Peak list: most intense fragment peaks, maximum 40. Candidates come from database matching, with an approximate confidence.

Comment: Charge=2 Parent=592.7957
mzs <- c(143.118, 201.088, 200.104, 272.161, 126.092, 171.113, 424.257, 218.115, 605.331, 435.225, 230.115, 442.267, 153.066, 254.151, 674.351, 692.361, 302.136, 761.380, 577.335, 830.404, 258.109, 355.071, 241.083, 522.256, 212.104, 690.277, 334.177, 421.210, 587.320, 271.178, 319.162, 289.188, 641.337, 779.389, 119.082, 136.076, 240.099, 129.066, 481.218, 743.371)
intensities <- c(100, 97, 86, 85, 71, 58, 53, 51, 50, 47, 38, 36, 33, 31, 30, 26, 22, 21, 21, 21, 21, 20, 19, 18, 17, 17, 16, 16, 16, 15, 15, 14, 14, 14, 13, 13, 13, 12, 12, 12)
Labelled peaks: 143.118 a2, 201.088 y2-NH3, 200.104 y2-H2O, 272.161 b3, 126.092 imm K(ac)-NH3, 171.113 b2, 424.257 b4-H2O, 218.115 y2, 605.331 b5, 435.225 int TK(ac)Y, 230.115 int TQ, 442.267 b4, 254.151 b3-H2O, 674.351 b6-H2O, 692.361 b6, 302.136 y3-NH3, 761.380 b7-H2O, 577.335 a5, 522.256 int TK(ac)YS, 212.104 int TQ-H2O, 334.177 int K(ac)Y, 421.210 int K(ac)YS, 587.320 b5-H2O, 319.162 y3, 779.389 b7, 136.076 imm Y
Sequence: AVTK(ac)YSSSTQA
Est. probability: 99%
Calculated monoisotopic mass: 1183.5721 Da
Mass error: +4.0 ppm
Cleavages seen: 8 of 10
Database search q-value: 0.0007
Measured neutral mass: 1183.577 Da

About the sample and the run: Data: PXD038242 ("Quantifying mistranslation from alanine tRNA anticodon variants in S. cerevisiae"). Origin (species): Saccharomyces cerevisiae. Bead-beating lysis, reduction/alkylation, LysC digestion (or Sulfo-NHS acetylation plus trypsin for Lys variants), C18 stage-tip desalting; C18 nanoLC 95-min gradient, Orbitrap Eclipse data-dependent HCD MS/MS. Recorded for this sample: material: cells; medium: medium lacking leucine and uracil. Digestion enzyme: trypsin. Run on Orbitrap Eclipse, fragmented with HCD.